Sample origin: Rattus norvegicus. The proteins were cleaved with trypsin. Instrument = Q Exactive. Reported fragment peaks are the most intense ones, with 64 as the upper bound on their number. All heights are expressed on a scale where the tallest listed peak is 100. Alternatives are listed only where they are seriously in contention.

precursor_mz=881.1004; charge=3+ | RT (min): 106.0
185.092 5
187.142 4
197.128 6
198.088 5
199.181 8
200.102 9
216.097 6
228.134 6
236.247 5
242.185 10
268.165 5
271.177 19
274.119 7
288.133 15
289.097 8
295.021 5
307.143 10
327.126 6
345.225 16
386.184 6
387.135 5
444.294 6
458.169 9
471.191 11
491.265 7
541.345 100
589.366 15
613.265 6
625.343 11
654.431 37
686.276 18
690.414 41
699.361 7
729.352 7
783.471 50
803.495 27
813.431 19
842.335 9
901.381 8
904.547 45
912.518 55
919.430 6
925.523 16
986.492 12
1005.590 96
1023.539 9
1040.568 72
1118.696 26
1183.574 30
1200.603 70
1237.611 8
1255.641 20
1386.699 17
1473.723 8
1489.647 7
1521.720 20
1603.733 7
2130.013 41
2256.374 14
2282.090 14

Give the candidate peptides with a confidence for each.
LLKPEC[Carbamidomethyl]ALDQSWC[Carbamidomethyl]QEELPVAVR
Assignment confidence: probable, 90%
Alternatives: none in contention

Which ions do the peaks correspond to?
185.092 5 ?
187.142 4 ?
197.128 6 internal PV
198.088 5 internal QS-H2O
199.181 8 a2+
200.102 9 ?
216.097 6 internal QS
228.134 6 ?
236.247 5 ?
242.185 10 internal LK
268.165 5 internal PVA
271.177 19 y5++
274.119 7 internal SW
288.133 15 ?
289.097 8 internal C[Carbamidomethyl]Q
295.021 5 ?
307.143 10 ?
327.126 6 ?
345.225 16 y3+
386.184 6 ?
387.135 5 internal PEC[Carbamidomethyl]
444.294 6 y4+
458.169 9 internal PEC[Carbamidomethyl]A
471.191 11 ?
491.265 7 ?
541.345 100 y5+
589.366 15 ?
613.265 6 ?
625.343 11 ?
654.431 37 y6+
686.276 18 ?
690.414 41 ?
699.361 7 ?
729.352 7 ?
783.471 50 y7+
803.495 27 ?
813.431 19 ?
842.335 9 ?
901.381 8 ?
904.547 45 ?
912.518 55 y8+
919.430 6 ?
925.523 16 b8+
986.492 12 ?
1005.590 96 ?
1023.539 9 y9-NH3+
1040.568 72 y9+
1118.696 26 ?
1183.574 30 y10-NH3+
1200.603 70 y10+
1237.611 8 b11-H2O+
1255.641 20 b11+
1386.699 17 y11+
1473.723 8 y12+
1489.647 7 ?
1521.720 20 ?
1603.733 7 ?
2130.013 41 ?
2256.374 14 ?
2282.090 14 ?
Likely interfering peptide: TFHETLNC[Carbamidomethyl]C[Carbamidomethyl]GSNTLTTLTTTVLR (3+), giving b3+ 386.184, y5+ 589.366, y6+ 690.414, y7+ 803.495, y8+ 904.547, y9+ 1005.590